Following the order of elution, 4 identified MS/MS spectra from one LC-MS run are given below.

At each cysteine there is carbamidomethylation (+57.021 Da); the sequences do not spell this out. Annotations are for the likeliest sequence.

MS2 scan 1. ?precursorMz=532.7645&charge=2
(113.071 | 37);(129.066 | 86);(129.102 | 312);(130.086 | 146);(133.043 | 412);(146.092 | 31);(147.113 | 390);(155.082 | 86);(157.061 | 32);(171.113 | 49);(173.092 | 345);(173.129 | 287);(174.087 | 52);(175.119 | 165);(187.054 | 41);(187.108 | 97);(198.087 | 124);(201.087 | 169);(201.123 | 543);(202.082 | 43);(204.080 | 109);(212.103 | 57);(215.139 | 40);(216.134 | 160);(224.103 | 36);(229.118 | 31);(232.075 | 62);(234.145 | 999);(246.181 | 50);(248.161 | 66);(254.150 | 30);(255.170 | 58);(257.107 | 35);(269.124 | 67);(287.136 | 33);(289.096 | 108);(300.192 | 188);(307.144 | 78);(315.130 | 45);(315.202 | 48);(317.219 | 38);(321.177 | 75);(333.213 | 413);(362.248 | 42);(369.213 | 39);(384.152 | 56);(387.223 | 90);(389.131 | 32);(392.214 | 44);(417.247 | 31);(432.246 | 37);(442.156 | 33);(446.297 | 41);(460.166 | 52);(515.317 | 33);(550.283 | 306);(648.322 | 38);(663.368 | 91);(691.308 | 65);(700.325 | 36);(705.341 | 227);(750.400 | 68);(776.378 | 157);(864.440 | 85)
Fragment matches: 147.11 y(1) +K, 234.15 y(2) +S, 321.18 y(3) +S, 392.21 y(4) +A, 550.28 y(6) +GT, 663.37 y(7) +I, 750.40 y(8) +S, 864.44 y(9) +N, 201.09 b(2) +AE, 315.13 b(3) +N, 129.10 y(1)-H2O, 130.09 y(1)-NH3, 216.13 y(2)-H2O, 384.15 b(4)-H2O, 173.09 a(2), 287.14 a(3)
Best match: AENSIGTASSK - 99%

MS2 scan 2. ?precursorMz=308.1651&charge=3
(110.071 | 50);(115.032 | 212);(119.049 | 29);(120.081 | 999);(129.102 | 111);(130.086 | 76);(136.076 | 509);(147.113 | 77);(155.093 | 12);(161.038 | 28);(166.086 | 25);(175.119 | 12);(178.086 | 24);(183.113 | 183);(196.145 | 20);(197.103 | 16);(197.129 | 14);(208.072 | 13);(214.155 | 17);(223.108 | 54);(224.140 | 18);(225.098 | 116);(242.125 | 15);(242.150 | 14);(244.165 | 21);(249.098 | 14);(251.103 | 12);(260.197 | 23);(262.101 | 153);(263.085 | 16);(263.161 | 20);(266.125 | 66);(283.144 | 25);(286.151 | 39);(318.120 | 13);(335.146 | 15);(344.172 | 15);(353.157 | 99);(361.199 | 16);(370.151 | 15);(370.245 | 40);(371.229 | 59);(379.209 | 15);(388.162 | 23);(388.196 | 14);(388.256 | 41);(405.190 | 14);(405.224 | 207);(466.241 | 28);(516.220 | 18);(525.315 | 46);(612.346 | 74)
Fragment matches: 147.11 y(1) +K, 260.20 y(2) +L, 388.26 y(3) +Q, 525.32 y(4) +H, 263.16 y(4) 2+, 612.35 y(5) +S, 129.10 y(1)-H2O, 130.09 y(1)-NH3, 370.25 y(3)-H2O, 371.23 y(3)-NH3, 283.14 a(2), 197.10 SH-CO internal, 214.16 QL-CO internal, 223.11 YS-CO internal, 225.10 SH internal, 242.15 QL internal, 251.10 YS internal, 266.13 HQ internal, 335.15 SHQ-H2O internal, 353.16 SHQ internal, 370.15 YSH-H2O internal, 379.21 HQL internal, 388.16 YSH internal, 466.24 SHQL internal, 516.22 YSHQ internal, 110.07 Imm-H, 120.08 Imm-F, 136.08 Imm-Y
Best match: FYSHQLK - 99%

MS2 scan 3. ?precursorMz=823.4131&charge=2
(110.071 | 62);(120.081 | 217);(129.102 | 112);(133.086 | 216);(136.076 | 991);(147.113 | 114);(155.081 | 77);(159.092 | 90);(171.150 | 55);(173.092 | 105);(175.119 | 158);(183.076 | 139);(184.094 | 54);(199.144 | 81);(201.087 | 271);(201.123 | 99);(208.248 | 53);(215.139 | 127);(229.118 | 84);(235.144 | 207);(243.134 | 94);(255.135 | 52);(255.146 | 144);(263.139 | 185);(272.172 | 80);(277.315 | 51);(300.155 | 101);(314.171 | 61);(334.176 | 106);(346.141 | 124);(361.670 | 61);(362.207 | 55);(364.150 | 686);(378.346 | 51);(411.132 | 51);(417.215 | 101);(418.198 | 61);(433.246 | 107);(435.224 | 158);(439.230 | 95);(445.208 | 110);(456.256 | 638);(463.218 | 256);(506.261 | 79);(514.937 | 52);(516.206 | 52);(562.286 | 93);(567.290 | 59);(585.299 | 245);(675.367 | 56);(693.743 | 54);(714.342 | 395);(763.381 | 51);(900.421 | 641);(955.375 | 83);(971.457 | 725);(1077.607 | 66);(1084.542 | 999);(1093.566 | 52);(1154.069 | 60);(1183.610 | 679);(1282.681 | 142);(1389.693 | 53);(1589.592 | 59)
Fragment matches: 175.12 y(1) +R, 272.17 y(2) +P, 456.26 y(4) +PS, 585.30 y(5) +E, 714.34 y(6) +E, 900.42 y(7) +W, 971.46 y(8) +A, 1084.54 y(9) +L, 1183.61 y(10) +V, 1282.68 y(11) +V, 201.09 b(2) +EA, 364.15 b(3) +Y, 463.22 b(4) +V, 562.29 b(5) +V, 675.37 b(6) +L, 255.15 y(2)-NH3, 439.23 y(4)-NH3, 567.29 y(5)-H2O, 183.08 b(2)-H2O, 346.14 b(3)-H2O, 445.21 b(4)-H2O, 173.09 a(2), 435.22 a(4), 171.15 VV-CO internal, 199.14 VV internal, 235.14 YV-CO internal, 263.14 YV internal, 334.18 AYV internal, 362.21 YVV internal, 433.25 AYVV internal, 516.21 AWEE internal, 136.08 Imm-Y, 159.09 Imm-W
Best match: EAYVVLAWEEPSPR - 99%

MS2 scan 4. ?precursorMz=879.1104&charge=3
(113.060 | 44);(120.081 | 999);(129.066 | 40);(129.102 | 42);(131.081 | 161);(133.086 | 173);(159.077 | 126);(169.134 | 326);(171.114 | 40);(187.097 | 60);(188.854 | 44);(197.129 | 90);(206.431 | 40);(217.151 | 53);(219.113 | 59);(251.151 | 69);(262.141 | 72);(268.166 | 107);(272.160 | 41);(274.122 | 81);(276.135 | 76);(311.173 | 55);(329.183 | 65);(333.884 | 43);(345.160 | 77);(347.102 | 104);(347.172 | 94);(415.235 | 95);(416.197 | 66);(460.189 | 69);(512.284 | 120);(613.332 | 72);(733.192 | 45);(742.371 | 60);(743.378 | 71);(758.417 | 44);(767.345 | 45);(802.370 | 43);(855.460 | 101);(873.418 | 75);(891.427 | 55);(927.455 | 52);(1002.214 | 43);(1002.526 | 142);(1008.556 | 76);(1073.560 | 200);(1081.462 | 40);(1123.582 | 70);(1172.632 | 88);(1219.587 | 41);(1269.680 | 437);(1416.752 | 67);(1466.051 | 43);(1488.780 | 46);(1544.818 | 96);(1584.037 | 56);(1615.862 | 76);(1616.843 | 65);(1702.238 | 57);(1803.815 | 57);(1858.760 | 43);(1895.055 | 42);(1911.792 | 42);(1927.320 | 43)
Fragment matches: 262.14 y(2) +DK, 512.28 y(4) +HL, 613.33 y(5) +T, 742.37 y(6) +E, 855.46 y(7) +L, 1002.53 y(8) +F, 1073.56 y(9) +A, 1172.63 y(10) +V, 1269.68 y(11) +P, 1416.75 y(12) +F, 1544.82 y(14) +GA, 1615.86 y(15) +A, 159.08 b(2) +SA, 272.16 b(3) +L, 329.18 b(4) +G, 802.37 b(8), 873.42 b(9) +A, 1219.59 b(13), 129.10 y(1)-H2O, 311.17 b(4)-H2O, 131.08 a(2), 129.07 AG internal, 169.13 PV-CO internal, 171.11 LG internal, 197.13 PV internal, 219.11 AF internal, 251.15 HL internal, 268.17 PVA internal, 274.12 CL internal, 276.14 FAG internal, 345.16 CLA internal, 347.10 GEC internal, 347.17 AFAG internal, 415.24 AFPV internal, 416.20 CLAA internal, 460.19 LGEC internal, 120.08 Imm-F
Best match: SALGECLAAFAGAFPVAFLETHLDK - 99%

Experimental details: The sample analysed here came from Homo sapiens. Conditions of this sample: clinical group: histologically normal; time: adult; material: heart; extract: basic reversed-phase peptide fractionation; method: basic reversed-phase fractionation, LTQ Orbitrap Elite; fraction: 12. Cleaved with trypsin. The fragments were produced by HCD.